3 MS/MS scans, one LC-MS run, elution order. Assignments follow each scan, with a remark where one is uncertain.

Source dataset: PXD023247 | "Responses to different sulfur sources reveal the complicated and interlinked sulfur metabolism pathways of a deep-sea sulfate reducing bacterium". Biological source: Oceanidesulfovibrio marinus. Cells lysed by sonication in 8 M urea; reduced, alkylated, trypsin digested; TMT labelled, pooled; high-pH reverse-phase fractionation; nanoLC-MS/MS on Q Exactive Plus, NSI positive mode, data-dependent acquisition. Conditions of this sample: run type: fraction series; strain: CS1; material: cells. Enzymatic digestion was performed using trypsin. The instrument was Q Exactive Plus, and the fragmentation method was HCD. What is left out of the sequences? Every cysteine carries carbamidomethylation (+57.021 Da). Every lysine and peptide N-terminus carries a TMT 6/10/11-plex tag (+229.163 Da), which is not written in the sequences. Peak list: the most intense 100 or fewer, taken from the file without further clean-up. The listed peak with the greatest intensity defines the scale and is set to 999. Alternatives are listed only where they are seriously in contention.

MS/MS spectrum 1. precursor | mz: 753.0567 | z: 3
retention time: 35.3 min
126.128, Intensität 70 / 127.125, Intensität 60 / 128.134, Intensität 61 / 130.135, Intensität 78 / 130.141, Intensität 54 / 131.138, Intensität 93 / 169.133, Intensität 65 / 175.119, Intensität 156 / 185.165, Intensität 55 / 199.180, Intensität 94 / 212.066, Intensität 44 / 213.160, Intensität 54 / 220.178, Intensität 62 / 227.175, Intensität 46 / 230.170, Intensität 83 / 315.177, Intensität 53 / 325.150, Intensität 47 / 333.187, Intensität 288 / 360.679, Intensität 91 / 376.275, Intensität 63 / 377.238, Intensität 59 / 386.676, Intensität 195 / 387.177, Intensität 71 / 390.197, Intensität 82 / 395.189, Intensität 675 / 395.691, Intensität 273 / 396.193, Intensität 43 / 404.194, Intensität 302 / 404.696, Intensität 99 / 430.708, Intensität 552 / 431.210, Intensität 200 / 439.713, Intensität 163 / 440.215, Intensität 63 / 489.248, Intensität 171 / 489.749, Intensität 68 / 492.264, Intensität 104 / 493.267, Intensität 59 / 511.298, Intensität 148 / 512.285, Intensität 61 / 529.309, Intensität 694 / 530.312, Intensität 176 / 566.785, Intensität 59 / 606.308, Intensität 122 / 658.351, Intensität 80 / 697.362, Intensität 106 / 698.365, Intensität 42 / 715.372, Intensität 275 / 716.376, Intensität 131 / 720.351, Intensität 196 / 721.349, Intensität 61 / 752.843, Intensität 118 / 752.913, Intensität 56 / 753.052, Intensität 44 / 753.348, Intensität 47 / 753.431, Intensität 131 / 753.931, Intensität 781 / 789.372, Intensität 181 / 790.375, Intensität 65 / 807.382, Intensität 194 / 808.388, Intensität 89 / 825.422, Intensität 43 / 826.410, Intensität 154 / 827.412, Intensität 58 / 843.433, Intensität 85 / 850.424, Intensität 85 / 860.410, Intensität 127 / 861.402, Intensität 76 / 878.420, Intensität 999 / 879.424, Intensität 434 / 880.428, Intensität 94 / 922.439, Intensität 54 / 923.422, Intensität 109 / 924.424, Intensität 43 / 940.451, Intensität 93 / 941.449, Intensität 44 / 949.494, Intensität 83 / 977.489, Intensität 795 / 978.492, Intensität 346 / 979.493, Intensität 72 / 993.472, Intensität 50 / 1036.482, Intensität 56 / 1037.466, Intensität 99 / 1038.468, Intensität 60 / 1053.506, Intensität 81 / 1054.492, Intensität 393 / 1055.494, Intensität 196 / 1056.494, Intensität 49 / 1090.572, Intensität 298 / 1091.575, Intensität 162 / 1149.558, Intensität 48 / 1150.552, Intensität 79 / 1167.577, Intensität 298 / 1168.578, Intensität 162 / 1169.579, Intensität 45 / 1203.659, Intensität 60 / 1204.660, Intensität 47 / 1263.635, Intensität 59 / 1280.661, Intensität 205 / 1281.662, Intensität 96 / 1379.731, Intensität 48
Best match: FDNNSAVLLNN[Ammonia-loss]QGEPVGTR [0.35]
Annotation: 126.128 [reporter], 127.125 [reporter], 128.134 [reporter], 130.135 [reporter], 130.141 [reporter], 131.138 [reporter], 175.119 [y1], 185.165 [int(VL-CO)], 199.180 [int(LL-CO)], 212.066 [int(NN[Ammonia-loss])], 213.160 [int(VL)], 227.175 [int(LL)], 230.170 [whole tag], 315.177 [y3-H2O], 325.150 [int(LNN[Ammonia-loss])], 333.187 [y3], 377.238 [b1], 492.264 [b2], 493.267 [b2 iso1], 511.298 [y5-H2O], 512.285 [y5-NH3], 529.309 [y5], 530.312 [y5 iso1], 606.308 [b3], 658.351 [y6], 697.362 [y7-H2O], 698.365 [y7-H2O iso1], 715.372 [y7], 716.376 [y7 iso1], 720.351 [b4], 721.349 [b4 iso1], 753.052 [precursor 3+], 789.372 [b5-H2O], 790.375 [b5-H2O iso1], 807.382 [b5], 808.388 [b5 iso1], 825.422 [y8-H2O], 843.433 [y8], 850.424 [a6], 860.410 [b6-H2O], 878.420 [b6], 879.424 [b6 iso1], 880.428 [b6 iso2], 922.439 [y9-H2O], 923.422 [y9-NH3], 924.424 [y9-NH3 iso1], 940.451 [y9], 941.449 [y9 iso1], 949.494 [a7], 977.489 [b7], 978.492 [b7 iso1], 979.493 [b7 iso2], 1036.482 [y10-H2O], 1037.466 [y10-NH3], 1038.468 [y10-NH3 iso1], 1054.492 [y10], 1055.494 [y10 iso1], 1056.494 [y10 iso2], 1090.572 [b8], 1091.575 [b8 iso1], 1149.558 [y11-H2O], 1150.552 [y11-NH3], 1167.577 [y11], 1168.578 [y11 iso1], 1169.579 [y11 iso2], 1203.659 [b9], 1204.660 [b9 iso1], 1263.635 [y12-NH3], 1280.661 [y12], 1281.662 [y12 iso1], 1379.731 [y13]

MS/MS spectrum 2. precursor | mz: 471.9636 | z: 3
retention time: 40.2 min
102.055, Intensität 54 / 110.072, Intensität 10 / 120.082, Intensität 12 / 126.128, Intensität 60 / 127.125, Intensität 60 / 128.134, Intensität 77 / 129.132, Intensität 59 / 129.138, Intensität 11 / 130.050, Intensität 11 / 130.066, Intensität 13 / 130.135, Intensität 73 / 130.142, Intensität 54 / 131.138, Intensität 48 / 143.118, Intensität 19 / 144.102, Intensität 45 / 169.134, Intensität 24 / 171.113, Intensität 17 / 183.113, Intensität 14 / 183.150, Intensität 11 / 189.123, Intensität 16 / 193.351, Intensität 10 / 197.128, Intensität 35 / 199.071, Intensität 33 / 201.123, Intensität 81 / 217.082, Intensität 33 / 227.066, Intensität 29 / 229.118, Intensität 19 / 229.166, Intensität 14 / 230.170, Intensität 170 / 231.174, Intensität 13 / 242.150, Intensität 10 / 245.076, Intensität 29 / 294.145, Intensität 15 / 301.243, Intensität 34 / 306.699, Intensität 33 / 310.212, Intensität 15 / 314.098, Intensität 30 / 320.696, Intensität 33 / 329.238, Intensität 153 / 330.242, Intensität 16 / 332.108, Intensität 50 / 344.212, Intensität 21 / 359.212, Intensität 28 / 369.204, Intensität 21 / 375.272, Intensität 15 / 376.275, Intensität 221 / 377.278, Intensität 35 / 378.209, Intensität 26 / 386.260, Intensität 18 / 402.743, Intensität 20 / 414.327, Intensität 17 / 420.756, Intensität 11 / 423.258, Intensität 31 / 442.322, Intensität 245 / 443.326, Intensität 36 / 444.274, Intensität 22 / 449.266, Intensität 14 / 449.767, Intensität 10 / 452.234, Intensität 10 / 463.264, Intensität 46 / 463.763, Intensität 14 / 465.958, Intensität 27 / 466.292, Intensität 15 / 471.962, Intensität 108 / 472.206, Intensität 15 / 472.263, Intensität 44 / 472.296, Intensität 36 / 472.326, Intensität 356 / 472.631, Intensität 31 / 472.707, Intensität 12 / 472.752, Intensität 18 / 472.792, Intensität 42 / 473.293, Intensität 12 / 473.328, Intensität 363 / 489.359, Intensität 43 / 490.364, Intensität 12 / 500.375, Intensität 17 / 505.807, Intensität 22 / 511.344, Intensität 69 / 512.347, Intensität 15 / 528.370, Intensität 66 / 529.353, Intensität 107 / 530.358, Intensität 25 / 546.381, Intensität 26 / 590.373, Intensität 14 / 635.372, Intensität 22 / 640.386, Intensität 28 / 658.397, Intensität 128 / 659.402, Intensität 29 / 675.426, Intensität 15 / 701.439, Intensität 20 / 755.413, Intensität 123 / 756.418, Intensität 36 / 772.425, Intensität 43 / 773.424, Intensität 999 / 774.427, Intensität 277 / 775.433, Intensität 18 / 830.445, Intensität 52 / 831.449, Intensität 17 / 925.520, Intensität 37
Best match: none found

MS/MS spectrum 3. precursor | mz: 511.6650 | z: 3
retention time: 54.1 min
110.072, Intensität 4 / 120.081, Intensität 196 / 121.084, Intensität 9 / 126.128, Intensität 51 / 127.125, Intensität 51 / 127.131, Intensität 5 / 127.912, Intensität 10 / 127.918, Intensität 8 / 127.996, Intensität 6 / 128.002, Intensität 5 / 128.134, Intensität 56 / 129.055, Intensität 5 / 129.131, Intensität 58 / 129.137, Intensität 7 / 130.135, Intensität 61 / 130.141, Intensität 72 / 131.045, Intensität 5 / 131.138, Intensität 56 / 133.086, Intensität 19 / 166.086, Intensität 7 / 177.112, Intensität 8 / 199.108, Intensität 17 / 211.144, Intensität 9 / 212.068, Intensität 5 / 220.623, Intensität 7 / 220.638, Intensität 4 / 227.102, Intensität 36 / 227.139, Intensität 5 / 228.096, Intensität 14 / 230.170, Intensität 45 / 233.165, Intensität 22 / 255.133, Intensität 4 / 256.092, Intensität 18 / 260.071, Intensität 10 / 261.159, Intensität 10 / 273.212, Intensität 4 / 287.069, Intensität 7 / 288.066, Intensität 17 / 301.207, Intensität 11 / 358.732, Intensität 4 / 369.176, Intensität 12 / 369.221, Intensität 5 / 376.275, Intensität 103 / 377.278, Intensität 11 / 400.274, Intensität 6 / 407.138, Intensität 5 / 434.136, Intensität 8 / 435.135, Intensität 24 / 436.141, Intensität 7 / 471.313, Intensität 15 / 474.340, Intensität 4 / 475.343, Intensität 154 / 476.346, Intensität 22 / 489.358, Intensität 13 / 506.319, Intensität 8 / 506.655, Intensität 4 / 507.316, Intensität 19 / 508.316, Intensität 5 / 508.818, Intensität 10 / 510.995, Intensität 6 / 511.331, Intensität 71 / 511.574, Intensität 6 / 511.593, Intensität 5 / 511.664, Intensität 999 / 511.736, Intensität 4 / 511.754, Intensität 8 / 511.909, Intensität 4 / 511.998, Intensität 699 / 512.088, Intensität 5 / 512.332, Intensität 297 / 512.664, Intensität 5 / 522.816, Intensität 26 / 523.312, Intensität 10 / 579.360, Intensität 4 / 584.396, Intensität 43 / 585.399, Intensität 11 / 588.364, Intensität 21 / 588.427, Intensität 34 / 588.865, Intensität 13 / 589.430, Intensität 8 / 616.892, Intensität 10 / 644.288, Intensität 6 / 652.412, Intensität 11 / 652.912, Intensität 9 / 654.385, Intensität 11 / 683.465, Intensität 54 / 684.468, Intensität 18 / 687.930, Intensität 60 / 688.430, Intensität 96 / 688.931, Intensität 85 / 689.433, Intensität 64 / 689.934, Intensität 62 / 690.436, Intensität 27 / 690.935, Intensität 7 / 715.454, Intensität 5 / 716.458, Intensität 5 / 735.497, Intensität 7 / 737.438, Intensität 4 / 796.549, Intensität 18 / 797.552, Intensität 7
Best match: AVALVLPELK plus a sodium ion in place of a proton (+21.982 Da), site not determined [0.90]
Annotation: 126.128 [reporter], 127.125 [reporter], 127.131 [reporter], 128.134 [reporter], 129.131 [reporter], 129.137 [reporter], 130.135 [reporter], 130.141 [reporter], 131.138 [reporter], 230.170 [whole tag], 273.212 [a1], 301.207 [b1], 369.221 [y4 2+], 376.275 [y1], 377.278 [y1 iso1], 400.274 [b2], 471.313 [b3], 489.358 [y2], 511.664 [precursor 3+], 584.396 [b4], 585.399 [b4 iso1], 616.892 [y9 2+], 683.465 [b5], 684.468 [b5 iso1], 737.438 [y4], 796.549 [b6], 797.552 [b6 iso1]